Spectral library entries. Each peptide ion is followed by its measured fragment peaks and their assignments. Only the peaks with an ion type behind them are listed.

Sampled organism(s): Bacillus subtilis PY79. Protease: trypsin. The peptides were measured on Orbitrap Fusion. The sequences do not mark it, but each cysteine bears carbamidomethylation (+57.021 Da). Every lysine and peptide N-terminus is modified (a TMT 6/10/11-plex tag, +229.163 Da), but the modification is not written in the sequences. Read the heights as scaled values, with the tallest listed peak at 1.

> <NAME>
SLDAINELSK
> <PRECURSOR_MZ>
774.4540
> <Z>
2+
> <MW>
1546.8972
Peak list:
• 230.170/1.00 = tag ion
• 545.315/0.90 = b3
• 616.352/0.50 = b4
• 376.277/0.37 = y1
• 463.309/0.24 = y2
• 317.203/0.23 = b1
• 972.522/0.21 = b7
• 843.480/0.19 = b6
• 819.479/0.18 = y5
• 729.438/0.16 = b5
• 1003.601/0.16 = y7
• 576.394/0.16 = y3
• 430.287/0.10 = b2
• 932.562/0.10 = y6
• 289.208/0.09 = a1
Match confidence: very strong, 99%

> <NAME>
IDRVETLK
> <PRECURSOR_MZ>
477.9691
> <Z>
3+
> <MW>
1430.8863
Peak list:
• 1431.896/1.00 = p
• 230.171/0.40 = tag ion
• 376.277/0.33 = y1
• 597.358/0.20 = b3-NH3
• 590.409/0.17 = y3
• 489.361/0.15 = y2
• 458.281/0.14 = b2
• 974.622/0.14 = y6
• 719.451/0.11 = y4
• 614.383/0.10 = b3
• 343.255/0.10 = b1
• 696.427/0.09 = b4-NH3
• 315.260/0.08 = a1
• 825.469/0.08 = b5-NH3
• 818.519/0.07 = y5
• 701.441/0.05 = y4-H2O
Match confidence: very strong, 99%